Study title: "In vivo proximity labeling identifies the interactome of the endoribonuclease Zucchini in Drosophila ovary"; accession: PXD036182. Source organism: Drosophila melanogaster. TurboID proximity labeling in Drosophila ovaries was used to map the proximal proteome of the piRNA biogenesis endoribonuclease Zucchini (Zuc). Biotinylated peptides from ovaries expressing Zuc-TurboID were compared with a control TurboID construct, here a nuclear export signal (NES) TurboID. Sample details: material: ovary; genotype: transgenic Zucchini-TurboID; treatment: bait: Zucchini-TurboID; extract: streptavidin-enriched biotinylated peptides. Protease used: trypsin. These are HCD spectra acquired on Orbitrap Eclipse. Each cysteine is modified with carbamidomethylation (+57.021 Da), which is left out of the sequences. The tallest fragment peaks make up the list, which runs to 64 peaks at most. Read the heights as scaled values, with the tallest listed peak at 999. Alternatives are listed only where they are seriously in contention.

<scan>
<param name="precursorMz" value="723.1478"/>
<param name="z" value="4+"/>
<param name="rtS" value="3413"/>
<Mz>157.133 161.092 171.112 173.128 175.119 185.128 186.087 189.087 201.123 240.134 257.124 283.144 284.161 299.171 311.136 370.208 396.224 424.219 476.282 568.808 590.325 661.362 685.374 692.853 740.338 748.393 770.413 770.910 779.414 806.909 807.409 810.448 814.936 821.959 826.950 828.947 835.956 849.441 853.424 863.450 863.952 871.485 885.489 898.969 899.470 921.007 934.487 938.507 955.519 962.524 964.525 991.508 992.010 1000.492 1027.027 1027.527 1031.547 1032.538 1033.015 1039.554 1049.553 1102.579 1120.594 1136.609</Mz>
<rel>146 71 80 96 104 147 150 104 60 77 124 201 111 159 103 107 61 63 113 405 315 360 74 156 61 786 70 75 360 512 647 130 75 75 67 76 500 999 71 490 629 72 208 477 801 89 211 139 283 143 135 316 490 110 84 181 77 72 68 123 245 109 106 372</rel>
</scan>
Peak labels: 175.119 (y1 +R); 476.282 (y4 +STI); 590.325 (y5 +N); 661.362 (y6 +A); 748.393 (y7 +S); 849.441 (y8 +T); 962.524 (y9 +L); 1049.553 (y10 +S); 1120.594 (y11 +A); 189.087 (b2 +TS); 779.414 (b15++); 835.956 (b16++ +I); 885.489 (b17++ +V); 921.007 (b18++ +A); 964.525 (b19++ +S); 1031.547 (y10-H2O); 1032.538 (y10-NH3); 1102.579 (y11-H2O); 284.161 (b3-H2O); 770.413 (b15-H2O++); 826.950 (b16-H2O++); 955.519 (b19-H2O++); 161.092 (a2); 299.171 (internal LGQ); 770.910 (b15-H2O++ M+1)
Call: TSLGQEDVRKSATALIVASLTSANSTIR (probable, 90%)
Elemental formula: C121H213N37O44
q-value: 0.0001
Protein match: HEAT repeat-containing protein 5A (Heatr5, A0A0B4KGF6)
Position in protein: 942-969
Precursor neutral mass: 2888.562 Da